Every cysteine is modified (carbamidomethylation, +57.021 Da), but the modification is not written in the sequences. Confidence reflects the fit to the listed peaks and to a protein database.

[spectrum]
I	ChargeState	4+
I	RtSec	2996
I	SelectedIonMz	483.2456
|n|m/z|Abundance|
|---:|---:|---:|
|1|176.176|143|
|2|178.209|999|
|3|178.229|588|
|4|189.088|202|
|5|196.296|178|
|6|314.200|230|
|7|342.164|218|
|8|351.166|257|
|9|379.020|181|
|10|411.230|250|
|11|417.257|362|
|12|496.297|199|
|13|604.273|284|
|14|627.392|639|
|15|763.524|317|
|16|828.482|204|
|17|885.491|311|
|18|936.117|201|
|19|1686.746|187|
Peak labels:
  314.200 y4²⁺
  342.164 b6-H2O²⁺
  351.166 b6²⁺
  417.257 y2
  604.273 b5
  627.392 y4
  885.491 y7
Proposed peptide: TTHYTPLACGSNPLK(gg)R (high, 90%)
Chemical formula: C82H132N26O26S
Monoisotopic mass: 1928.9527 Da
Precursor error: +0.3 ppm
Explained intensity: 39%
Cleavages seen: 5 of 15
Source protein: H/ACA ribonucleoprotein complex subunit DKC1 (DKC1, O60832)
Organism: Homo sapiens

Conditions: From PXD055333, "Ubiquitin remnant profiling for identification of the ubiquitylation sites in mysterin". Sampled organism(s): Homo sapiens. Conditions of this sample: strain: HEK293T; material: cells; extract: K-ε-GG ubiquitin remnant peptide enrichment. The protease used was trypsin. Spectra from Orbitrap Fusion Lumos, fragmentation method HCD.